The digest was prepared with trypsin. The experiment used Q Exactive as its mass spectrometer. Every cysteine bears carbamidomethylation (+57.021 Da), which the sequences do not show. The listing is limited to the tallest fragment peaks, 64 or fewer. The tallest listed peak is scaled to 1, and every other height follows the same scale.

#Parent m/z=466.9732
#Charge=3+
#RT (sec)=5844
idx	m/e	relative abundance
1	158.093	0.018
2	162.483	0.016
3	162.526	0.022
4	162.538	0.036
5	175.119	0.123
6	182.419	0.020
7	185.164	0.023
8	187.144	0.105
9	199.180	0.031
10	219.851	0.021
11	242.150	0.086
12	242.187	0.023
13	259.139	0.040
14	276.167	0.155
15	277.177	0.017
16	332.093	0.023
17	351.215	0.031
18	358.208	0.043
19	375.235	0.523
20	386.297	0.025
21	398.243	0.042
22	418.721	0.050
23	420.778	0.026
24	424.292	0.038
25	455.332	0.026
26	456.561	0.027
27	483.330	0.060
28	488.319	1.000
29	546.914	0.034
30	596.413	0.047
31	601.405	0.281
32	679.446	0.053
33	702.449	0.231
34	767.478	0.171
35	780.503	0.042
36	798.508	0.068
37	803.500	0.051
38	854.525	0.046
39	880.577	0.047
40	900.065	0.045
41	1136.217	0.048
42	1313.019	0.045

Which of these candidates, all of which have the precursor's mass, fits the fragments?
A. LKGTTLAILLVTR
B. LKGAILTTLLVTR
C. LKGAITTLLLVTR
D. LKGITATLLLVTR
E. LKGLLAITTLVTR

B
b and y ions matched in the spectrum: 7 for A, 11 for B, 8 for C, 7 for D and 7 for E.

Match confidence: 0.99
Annotated peaks: 488.319 [y4]; 375.235 [y3]; 601.405 [y5]; 702.449 [y6]; 276.167 [y2]; 175.119 [y1]; 242.150 [int. GAI]; 798.508 [b8]; 483.330 [b5]; 679.446 [b7-H2O]; 803.500 [y7]; 596.413 [b6]; 358.208 [y3-NH3]; 780.503 [b8-H2O]; 259.139 [y2-NH3]; 455.332 [a5]; 242.187 [b2]; 158.093 [y1-NH3]